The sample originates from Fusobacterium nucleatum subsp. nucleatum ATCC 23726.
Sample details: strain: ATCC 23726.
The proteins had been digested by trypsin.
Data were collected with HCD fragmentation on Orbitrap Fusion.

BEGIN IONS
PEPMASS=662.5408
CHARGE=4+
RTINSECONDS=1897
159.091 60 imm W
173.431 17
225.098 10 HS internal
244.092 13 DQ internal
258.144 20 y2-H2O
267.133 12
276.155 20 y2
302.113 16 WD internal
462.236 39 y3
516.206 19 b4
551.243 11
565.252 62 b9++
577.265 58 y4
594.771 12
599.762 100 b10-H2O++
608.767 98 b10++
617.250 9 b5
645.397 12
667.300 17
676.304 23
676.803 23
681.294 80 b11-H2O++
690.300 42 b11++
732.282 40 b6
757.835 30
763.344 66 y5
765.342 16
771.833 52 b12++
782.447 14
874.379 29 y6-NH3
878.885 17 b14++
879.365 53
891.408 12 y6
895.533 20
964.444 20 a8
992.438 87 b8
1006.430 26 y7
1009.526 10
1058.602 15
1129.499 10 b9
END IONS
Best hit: RDEDTDFIHSYYVDQWDWEK
Match probability: 0.99
Alternative assignments: none found
Modifications: none | Formula: C120H159N29O40 | Share of listed intensity explained: 78% | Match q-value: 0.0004 | Protein: Aspartate--ammonia ligase (asnA, P58824) | Species: Fusobacterium nucleatum | Measured neutral mass: 2646.134 Da | Residues whose order the peaks leave open: R1-D4, F7-I8, E19-K20